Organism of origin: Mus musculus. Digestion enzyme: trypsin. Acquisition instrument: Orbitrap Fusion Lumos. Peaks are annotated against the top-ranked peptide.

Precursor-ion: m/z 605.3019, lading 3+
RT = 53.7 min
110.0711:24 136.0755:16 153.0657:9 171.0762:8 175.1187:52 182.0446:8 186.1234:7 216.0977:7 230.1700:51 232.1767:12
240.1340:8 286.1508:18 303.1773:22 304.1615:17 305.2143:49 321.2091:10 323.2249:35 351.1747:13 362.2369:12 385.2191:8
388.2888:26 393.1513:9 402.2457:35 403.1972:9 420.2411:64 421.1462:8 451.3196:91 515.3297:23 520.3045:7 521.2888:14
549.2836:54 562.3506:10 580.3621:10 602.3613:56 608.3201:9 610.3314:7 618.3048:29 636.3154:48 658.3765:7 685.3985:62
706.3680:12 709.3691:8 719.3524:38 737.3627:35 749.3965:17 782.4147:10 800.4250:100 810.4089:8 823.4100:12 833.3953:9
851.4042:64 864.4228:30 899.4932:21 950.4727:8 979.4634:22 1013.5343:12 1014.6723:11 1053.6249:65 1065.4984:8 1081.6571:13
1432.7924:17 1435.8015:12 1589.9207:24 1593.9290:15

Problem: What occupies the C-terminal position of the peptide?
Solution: R, that is, arginine.

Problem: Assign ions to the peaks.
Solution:
  175.1187 y1 +R
  303.1773 y2 +Q
  402.2457 y3 +V
  515.3297 y4 +L
  602.3613 y5 +S
  749.3965 y6 +M[Oxidation]
  864.4228 y7 +D
  420.2411 b1 +[TMTpro]-D
  549.2836 b2 +E
  636.3154 b3 +S
  737.3627 b4 +T
  851.4042 b5 +N
  950.4727 b6 +V
  1065.4984 b7 +D
  286.1508 y2-NH3
  385.2191 y3-NH3
  685.3985 y6-CH4SO
  800.4250 y7-CH4SO
  899.4932 y8-CH4SO
  1013.5343 y9-CH4SO
  618.3048 b3-H2O
  719.3524 b4-H2O
  833.3953 b5-H2O
  521.2888 a2
  608.3201 a3
  709.3691 a4
  823.4100 a5
  216.0977 internal-TN
  305.2143 whole tag

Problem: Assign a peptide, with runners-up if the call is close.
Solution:
  [TMTpro]-DESTNVDM[Oxidation]SLVQR | 0.99